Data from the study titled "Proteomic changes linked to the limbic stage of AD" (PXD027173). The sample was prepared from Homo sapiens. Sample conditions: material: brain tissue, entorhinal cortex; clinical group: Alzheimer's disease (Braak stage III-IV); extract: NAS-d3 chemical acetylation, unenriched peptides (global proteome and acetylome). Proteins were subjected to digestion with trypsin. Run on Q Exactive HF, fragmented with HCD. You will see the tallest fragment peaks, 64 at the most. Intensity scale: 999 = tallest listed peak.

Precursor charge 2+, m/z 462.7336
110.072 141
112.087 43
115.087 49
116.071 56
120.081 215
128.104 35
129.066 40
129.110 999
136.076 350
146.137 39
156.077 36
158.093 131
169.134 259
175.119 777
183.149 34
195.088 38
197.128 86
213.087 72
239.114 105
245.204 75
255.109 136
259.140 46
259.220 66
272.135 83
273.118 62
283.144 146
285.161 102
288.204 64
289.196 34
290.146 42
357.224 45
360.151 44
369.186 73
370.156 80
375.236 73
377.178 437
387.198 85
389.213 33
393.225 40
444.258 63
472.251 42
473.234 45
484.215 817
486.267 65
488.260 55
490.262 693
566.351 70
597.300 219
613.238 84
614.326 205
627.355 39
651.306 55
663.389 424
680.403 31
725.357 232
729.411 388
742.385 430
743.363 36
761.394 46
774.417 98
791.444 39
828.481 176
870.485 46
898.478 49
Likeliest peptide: YFQVPDR
Reliability: very high
PTMs: none | Elemental formula: C43H61N11O12 | Matched intensity: 26% | Backbone bonds with an ion: 6 of 6 | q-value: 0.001 | Species: Homo sapiens | Neutral mass: 923.453 Da | Specificity: one end was not made by the enzyme | Order not fixed by the main ion series: none
Matched peaks: 175.119 y1+ | 136.076 imm. Y | 597.300 y5-NH3+ | 120.081 imm. F | 614.326 y5+ | 283.144 a2+ | 158.093 y1-NH3+ | 387.198 y3+ | 272.135 y2-H2O+ | 369.186 y3-H2O+ | 486.267 y4+ | 273.118 y2-NH3+ | 761.394 y6+ | 112.087 imm. R-NH3 | 290.146 y2+